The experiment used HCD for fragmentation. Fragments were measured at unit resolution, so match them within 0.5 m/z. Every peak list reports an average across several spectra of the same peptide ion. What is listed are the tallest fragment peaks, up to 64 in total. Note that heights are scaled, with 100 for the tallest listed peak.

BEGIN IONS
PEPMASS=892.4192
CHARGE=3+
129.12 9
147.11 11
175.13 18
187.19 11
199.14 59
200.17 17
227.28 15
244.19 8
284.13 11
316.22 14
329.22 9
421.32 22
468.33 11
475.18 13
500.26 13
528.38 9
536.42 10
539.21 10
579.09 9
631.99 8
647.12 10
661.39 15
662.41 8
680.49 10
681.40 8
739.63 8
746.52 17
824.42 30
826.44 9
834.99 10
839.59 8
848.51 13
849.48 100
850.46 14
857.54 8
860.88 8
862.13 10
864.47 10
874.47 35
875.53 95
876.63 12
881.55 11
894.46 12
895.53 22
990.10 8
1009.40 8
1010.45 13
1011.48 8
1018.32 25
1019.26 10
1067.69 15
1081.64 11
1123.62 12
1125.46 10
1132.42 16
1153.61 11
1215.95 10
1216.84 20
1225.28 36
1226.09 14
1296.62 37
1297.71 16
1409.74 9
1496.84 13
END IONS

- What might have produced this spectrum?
  - LIGEEVGTDGHASIGGTADAYGEQEAK, probability 99%

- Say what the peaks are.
  y1 +K 147.11; y4 +QEA 475.18; y6 +GE 661.39; y7 +Y 824.42; y8 +A 895.53; y9 +D 1010.45; y10 +A 1081.64; y13 +GGT 1296.62; y14 +I 1409.74; y15 +S 1496.84; y18^2+ +GHA 881.55; y21^2+ +GTD 1018.32; y22^2+ +V 1067.69; y23^2+ +E 1132.42; y25^2+ +GE 1225.28; b2 +LI 227.28; b3 +G 284.13; y1-H2O 129.12; y3-H2O 329.22; b7-H2O 680.49; a2 199.14; y9 13C 1011.48; y13 13C 1297.71

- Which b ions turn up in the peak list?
  b2 and b3.